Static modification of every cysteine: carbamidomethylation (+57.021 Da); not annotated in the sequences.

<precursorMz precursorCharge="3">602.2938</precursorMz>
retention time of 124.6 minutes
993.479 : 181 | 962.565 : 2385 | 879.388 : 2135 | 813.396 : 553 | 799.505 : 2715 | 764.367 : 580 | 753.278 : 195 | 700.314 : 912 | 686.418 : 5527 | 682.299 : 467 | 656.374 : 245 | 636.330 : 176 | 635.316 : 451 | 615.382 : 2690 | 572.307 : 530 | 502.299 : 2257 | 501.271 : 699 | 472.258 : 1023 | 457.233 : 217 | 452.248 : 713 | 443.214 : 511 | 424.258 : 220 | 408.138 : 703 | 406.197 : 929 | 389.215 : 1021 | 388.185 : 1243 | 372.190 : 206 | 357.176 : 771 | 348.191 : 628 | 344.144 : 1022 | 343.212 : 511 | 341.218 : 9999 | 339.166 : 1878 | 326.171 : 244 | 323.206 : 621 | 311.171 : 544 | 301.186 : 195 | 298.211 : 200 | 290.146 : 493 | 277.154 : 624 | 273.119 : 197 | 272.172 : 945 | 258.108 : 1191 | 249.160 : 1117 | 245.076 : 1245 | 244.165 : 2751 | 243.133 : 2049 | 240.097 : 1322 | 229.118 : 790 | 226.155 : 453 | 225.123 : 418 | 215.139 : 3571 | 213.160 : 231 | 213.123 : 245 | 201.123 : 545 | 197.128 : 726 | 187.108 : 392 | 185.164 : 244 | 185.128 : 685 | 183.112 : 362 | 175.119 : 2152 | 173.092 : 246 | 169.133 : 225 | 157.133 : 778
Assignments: [(244.165, "y2+"), (341.218, "y3+"), (472.258, "y4+"), (635.316, "y5+"), (764.367, "y6+"), (879.388, "y7+"), (258.108, "b2+"), (357.176, "b3+"), (700.314, "b6+"), (813.396, "b7+"), (226.155, "y2-H2O+"), (323.206, "y3-H2O+"), (240.097, "b2-H2O+"), (339.166, "b3-H2O+"), (452.248, "b4-H2O+"), (682.299, "b6-H2O+"), (344.144, "IDD internal"), (408.138, "DEY internal"), (443.214, "VIDD internal")]
Suggested sequence: EQVIDDLIDEYMPPK
ID confidence: 99%
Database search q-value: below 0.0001; From protein: Protein translocase subunit SecA 1 (secA1, Q5LWK0); Position in protein: 676-690; Order not fixed by the main ion series: E1-Q2, I4-D6, P14-K15
Further peaks fit a co-eluting peptide: ELYLALLVDR, 2+, precursor 602.85. Ions: y1+ 175.119, b2+ 243.133, y2+ 290.146, y3+ 389.215, b3+ 406.197, y4+ 502.299, y5+ 615.382, y6+ 686.418, y7+ 799.505, y8+ 962.565

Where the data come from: The study's record names Alteromonas macleodii and Ruegeria pomeroyi DSS-3. Sample conditions: strain: DSS-3; material: cells; medium: acetate. Digestion enzyme: trypsin. Acquired on Orbitrap Fusion.